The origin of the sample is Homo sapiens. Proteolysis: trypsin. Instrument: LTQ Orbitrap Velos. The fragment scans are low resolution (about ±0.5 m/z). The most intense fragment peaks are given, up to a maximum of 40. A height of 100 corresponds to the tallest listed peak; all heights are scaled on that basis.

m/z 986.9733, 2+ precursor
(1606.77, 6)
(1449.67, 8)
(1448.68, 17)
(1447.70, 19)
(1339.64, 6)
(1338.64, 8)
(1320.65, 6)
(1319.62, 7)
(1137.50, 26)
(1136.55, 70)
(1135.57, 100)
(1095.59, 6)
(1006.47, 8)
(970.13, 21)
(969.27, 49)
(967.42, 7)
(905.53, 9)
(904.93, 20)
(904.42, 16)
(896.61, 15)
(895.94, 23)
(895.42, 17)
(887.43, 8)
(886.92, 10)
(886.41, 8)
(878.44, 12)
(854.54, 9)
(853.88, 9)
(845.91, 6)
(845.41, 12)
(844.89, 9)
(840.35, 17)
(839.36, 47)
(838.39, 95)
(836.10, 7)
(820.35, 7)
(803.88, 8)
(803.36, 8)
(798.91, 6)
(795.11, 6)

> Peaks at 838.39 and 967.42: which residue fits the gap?
Measured gap 129.03 versus residue mass 129.04: a match to glutamate (E).

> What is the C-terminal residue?
It is phenylalanine (F).

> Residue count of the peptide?
17 amino acid residues.

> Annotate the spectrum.
- b14++, 803.36
- y8-H2O, 820.35
- y8, 838.39
- y8 isotope, 839.36
- b15++, 853.88
- b7, 878.44
- b16++, 904.42
- y9, 967.42
- b8, 1006.47
- y10, 1095.59
- b9, 1135.57
- b9 isotope, 1136.55
- b11, 1319.62
- y12, 1338.64
- y12 isotope, 1339.64
- b12, 1447.70
- b12 isotope, 1448.68

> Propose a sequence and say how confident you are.
YLTWASRQEPSQGTTTF
Confidence in the match: 99%
Lower-ranked matches: none in contention